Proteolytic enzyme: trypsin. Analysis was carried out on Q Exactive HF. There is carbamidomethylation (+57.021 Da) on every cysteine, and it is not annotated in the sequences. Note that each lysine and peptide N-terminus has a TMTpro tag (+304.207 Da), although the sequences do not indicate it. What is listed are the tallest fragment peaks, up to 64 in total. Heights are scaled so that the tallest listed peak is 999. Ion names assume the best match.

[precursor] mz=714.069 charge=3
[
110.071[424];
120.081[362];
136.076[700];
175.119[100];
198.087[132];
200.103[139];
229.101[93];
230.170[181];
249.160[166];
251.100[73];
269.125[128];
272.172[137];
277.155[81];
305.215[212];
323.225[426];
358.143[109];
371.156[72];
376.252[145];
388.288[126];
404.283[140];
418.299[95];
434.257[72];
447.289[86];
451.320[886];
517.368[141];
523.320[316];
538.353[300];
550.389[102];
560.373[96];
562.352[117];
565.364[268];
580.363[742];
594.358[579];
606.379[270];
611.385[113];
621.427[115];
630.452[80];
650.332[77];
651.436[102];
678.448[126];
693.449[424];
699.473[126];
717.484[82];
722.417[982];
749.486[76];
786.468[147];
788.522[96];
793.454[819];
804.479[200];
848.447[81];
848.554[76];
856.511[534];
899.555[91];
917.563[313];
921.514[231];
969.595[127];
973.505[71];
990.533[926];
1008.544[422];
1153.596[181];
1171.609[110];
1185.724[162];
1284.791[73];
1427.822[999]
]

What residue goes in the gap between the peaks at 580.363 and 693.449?
The gap comes to 113.086. The residue that fits is leucine or isoleucine (L/I), residue mass 113.084.

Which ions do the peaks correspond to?
451.320,y1
580.363,y2
693.449,y3
856.511,y4
969.595,y5
376.252,b1
523.320,b2
594.358,b3
722.417,b4
793.454,b5
921.514,b6
1008.544,b7
1171.609,b8
562.352,y2-H2O
990.533,b7-H2O
1153.596,b8-H2O
200.103,internal-AQ
249.160,internal-YI-CO
277.155,internal-YI
120.081,imm(F)
136.076,imm(Y)
305.215,tag ion

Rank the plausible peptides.
AFAQAQSYIYIEK, 99%